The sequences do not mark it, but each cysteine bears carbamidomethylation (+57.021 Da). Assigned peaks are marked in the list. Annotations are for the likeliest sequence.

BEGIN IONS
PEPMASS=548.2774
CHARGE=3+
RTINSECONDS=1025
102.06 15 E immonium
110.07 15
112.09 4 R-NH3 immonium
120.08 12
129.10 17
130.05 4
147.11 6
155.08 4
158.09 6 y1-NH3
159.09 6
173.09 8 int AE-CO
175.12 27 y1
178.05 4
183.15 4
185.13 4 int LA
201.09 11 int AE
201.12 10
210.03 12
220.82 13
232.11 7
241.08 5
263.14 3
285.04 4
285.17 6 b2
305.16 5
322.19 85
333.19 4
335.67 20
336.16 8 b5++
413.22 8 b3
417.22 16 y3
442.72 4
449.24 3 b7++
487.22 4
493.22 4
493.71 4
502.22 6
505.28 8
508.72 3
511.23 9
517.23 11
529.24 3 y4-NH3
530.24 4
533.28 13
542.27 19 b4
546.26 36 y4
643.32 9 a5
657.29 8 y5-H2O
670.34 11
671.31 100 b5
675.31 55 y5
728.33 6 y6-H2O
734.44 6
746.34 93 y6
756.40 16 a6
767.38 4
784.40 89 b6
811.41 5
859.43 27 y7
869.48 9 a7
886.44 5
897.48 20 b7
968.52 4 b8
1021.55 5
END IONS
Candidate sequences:
  RQQEELLAEENQR	confident
Molecular formula: C66H111N23O26 | Mass error: +2.0 ppm | Bond coverage: 10 of 12 | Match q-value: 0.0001 | Source protein: Plectin (PLEC, Q15149) | Position in protein: 2718-2730 | Neutral mass: 1641.810 Da | Order not fixed by the main ion series: R1-Q2, N11-Q12

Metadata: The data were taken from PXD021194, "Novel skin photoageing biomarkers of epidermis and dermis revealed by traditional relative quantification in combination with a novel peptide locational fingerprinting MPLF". This sample is of Homo sapiens origin. Digestion protease: trypsin. For these measurements the instrument was Q Exactive.